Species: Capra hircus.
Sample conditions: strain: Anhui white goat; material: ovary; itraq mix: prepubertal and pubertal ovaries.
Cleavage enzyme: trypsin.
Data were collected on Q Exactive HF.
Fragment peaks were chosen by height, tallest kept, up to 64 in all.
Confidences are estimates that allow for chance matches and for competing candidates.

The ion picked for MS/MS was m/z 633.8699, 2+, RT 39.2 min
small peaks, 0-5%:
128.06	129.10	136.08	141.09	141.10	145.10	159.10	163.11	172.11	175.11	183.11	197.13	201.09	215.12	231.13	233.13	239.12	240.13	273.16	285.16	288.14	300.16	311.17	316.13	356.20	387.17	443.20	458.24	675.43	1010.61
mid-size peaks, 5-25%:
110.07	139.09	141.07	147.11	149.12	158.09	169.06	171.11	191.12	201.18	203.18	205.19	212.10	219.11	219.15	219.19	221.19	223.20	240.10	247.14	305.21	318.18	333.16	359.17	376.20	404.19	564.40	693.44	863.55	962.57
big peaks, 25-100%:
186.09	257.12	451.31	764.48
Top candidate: ANAFVAELK[iTRAQ8plex], 0.99
Theoretical neutral mass: 1265.7286 Da; Mass error: -2.7 ppm; Intensity explained: 64%; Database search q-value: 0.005; Species: Capra hircus; Observed mass: 1265.725 Da
Matched peaks:
a_2: 158.09
b_2-NH3: 169.06
int(VA): 171.11
b_2: 186.09
int(AF-CO): 191.12
int(AE): 201.09
int(AF): 219.11
int(FV-CO): 219.15
b_3-H2O: 239.12
b_3-NH3: 240.10
int(FV): 247.14
b_3: 257.12
intact tag: 305.21
int(AFV): 318.18
int(NAF): 333.16
a_4: 376.20
b_4-NH3: 387.17
b_4: 404.19
y_1: 451.31
y_2: 564.40
y_3-H2O: 675.43
y_3: 693.44
y_4: 764.48
y_5: 863.55
y_6: 1010.61